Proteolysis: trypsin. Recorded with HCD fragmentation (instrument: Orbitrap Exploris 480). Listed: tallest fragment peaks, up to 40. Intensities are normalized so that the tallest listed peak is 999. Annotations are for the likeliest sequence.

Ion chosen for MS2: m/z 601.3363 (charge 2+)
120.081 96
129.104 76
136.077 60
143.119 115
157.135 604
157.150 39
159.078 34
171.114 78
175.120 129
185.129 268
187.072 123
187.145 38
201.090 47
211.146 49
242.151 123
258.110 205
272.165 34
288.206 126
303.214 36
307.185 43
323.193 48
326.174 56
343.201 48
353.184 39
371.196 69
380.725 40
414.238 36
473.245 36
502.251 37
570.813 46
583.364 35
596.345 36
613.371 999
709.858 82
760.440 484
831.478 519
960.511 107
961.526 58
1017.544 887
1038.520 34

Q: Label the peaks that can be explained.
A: 175.120 (y1+), 288.206 (y2+), 613.371 (y5+), 307.185 (y5++), 760.440 (y6+), 380.725 (y6++), 831.478 (y7+), 960.511 (y8+), 1017.544 (y9+), 185.129 (b2+), 242.151 (b3+), 371.196 (b4+), 596.345 (y5-NH3+), 353.184 (b4-H2O+), 157.135 (a2+), 343.201 (a4+), 143.119 (int. LG-CO), 159.078 (int. GE-CO), 171.114 (int. LG), 187.072 (int. GE), 201.090 (int. EA), 258.110 (int. GEA), 326.174 (int. PVE), 473.245 (int. FPVE), 120.081 (Imm-F)

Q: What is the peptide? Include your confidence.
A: ALGEAFPVEIR 99%

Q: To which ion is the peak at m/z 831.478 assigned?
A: The ion y7+ accounts for m/z 831.478: the last 7 residues (AFPVEIR), charge 1+.